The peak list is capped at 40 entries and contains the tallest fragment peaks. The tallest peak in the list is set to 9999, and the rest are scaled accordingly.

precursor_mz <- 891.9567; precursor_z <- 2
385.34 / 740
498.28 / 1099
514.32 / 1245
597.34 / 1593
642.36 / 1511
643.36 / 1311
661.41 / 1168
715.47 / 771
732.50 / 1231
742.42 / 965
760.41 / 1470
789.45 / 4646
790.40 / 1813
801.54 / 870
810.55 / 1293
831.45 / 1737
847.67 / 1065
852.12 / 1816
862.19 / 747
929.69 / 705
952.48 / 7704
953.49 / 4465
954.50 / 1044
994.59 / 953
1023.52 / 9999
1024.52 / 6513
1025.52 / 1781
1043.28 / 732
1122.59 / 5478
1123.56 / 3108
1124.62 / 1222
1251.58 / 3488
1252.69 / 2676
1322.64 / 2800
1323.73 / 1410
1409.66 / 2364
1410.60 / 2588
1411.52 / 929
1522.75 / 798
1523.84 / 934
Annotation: 385.34 y3, 514.32 y4, 642.36 y5, 789.45 y6, 952.48 y7, 1023.52 y8, 1122.59 y9, 1251.58 y10, 1322.64 y11, 1409.66 y12, 1522.75 y13, 810.55 y14(2+), 661.41 b6, 760.41 b7, 831.45 b8, 994.59 b9, 801.54 y14-H2O(2+), 742.42 b7-H2O, 790.40 y6 M+1, 953.49 y7 M+1, 1024.52 y8 M+1, 1123.56 y9 M+1, 1252.69 y10 M+1, 1323.73 y11 M+1, 1410.60 y12 M+1, 1523.84 y13 M+1
Top candidate: YPLSAEVAYFQELPR - 0.99
PTMs: none
Formula: C84H123N19O24
Backbone bonds with an ion: 12 of 14
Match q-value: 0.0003
Observed mass: 1781.899 Da
Order not fixed by the main ion series: L13-R15

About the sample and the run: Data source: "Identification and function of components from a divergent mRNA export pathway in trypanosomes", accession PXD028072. The sample was prepared from Trypanosoma cruzi Dm28c. Sample details: strain: Dm28c; treatment: pull-down bait TcSub2. Protein digestion was performed with trypsin. Source instrument: LTQ Orbitrap XL ETD. Fragment masses are of low resolution, good to about 0.5 m/z.